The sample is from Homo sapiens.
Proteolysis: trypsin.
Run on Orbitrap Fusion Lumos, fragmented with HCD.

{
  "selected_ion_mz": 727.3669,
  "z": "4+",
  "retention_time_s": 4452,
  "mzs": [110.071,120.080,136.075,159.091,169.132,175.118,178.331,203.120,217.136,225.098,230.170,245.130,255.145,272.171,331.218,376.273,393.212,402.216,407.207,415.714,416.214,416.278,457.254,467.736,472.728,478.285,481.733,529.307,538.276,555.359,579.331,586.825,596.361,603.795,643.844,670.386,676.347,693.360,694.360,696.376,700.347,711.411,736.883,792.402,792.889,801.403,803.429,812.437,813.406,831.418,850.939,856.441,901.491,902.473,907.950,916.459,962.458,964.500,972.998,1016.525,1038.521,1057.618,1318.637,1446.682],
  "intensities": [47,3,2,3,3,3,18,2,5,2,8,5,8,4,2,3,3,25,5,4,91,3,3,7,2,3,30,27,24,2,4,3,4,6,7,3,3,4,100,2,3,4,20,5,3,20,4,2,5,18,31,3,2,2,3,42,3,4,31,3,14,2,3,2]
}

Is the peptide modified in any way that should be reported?
Yes, as follows: a TMT 6/10/11-plex tag on the N-terminus and a TMT 6/10/11-plex tag on K14.

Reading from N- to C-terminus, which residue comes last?
R, that is, arginine.

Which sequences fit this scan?
(tmt)-TFTDHMLMVEWNDK(tmt)GWGQPR - 0.99

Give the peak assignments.
imm. H (110.071), imm. F (120.080), imm. W (159.091), y(1) (175.118), internal ML-CO (217.136), cleaved tag (230.170), internal ML (245.130), y(2)-NH3 (255.145), y(2) (272.171), b(1) (331.218), b(5)-H2O^2+ (407.207), b(5)^2+ (416.214), y(4) (457.254), b(6)-H2O^2+ (472.728), b(2) (478.285), b(6)^2+ (481.733), y(7)^2+ (529.307), b(7)^2+ (538.276), b(3) (579.331), y(8)^2+ (586.825), b(8)^2+ (603.795), y(9)^2+ (643.844), b(4)-H2O (676.347), b(4) (694.360), y(6) (700.347), y(10)^2+ (736.883), y(11)-H2O^2+ (792.402), y(11)-NH3^2+ (792.889), y(11)^2+ (801.403), a(5) (803.429), b(5)-H2O (813.406), b(5) (831.418), y(12)^2+ (850.939), y(13)-NH3^2+ (907.950), y(13)^2+ (916.459), b(6) (962.458), y(14)^2+ (972.998), y(15)^2+ (1038.521), y(7) (1057.618)

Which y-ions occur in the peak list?
y1, y2, y4, y6, y7, y8, y9, y10, y11, y12, y13, y14 and y15.